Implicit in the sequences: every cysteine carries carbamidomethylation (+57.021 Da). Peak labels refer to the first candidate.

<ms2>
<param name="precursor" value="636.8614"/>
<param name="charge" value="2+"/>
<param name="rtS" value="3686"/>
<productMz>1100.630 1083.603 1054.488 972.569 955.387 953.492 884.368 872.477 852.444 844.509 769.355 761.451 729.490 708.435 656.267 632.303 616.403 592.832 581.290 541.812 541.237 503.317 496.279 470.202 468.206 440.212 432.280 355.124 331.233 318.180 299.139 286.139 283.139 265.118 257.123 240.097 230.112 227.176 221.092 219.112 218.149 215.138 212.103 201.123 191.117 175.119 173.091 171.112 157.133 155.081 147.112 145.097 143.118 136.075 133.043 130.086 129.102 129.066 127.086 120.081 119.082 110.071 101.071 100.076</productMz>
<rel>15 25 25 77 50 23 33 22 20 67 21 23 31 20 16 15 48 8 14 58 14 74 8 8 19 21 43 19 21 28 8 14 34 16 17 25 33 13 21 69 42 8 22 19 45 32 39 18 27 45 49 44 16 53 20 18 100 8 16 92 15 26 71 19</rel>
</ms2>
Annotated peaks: 147.112: y1 +K, 218.149: y2 +A, 331.233: y3 +I, 432.280: y4 +T, 503.317: y5 +A, 616.403: y6 +L, 729.490: y7 +L, 844.509: y8 +D, 972.569: y9 +Q, 1100.630: y10 +Q, 173.091: b2 +AT, 129.102: y1-H2O, 130.086: y1-NH3, 201.123: y2-NH3, 1083.603: y10-NH3, 541.812: y10-H2O++, 592.832: y11-NH3++, 155.081: b2-H2O, 283.139: b3-H2O, 145.097: a2, 101.071: immonium Q
Shortlist:
1. ATQQDLLATIAK [99%]
Modifications: none
Molecular formula: C55H97N15O19
Precursor mass error: -0.2 ppm
Intensity explained: 47%
Organism: Nasonia vitripennis
Residues the ladder does not order: A1-T2

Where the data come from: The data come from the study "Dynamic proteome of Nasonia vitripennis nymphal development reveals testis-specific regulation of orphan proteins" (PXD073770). The sample was taken from Nasonia vitripennis. Digestion enzyme: trypsin. Instrument = Q Exactive HF.